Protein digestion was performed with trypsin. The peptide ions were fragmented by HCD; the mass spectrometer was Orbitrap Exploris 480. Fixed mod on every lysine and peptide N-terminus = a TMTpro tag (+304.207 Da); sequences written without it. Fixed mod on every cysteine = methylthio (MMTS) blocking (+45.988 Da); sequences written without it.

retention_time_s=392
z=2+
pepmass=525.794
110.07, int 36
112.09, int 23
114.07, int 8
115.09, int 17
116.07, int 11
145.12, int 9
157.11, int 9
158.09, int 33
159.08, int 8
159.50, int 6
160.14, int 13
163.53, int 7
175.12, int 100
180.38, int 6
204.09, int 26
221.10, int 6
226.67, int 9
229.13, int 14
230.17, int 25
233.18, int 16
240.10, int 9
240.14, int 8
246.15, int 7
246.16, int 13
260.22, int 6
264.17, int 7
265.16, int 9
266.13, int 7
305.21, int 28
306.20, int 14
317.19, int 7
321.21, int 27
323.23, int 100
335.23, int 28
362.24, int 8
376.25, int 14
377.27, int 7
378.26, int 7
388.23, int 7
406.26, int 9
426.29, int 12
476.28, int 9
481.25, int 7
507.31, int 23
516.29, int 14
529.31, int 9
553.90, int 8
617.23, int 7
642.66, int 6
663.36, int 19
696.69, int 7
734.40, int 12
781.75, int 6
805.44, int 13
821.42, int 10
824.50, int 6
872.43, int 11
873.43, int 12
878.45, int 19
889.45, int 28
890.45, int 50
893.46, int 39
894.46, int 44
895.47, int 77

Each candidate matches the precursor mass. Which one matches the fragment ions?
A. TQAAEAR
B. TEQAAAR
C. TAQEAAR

B = TEQAAAR. Matched b and y ions stand at 4 for A, 9 for B and 6 for C.

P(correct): 0.99
Fragment annotation: 112.09 (imm. R-NH3), 157.11 (y1-H2O), 158.09 (y1-NH3), 175.12 (y1), 229.13 (y2-NH3), 246.16 (y2), 305.21 (cleaved tag), 317.19 (y3), 388.23 (y4), 406.26 (b1), 507.31 (a2), 516.29 (y5), 663.36 (b3), 734.40 (b4), 805.44 (b5)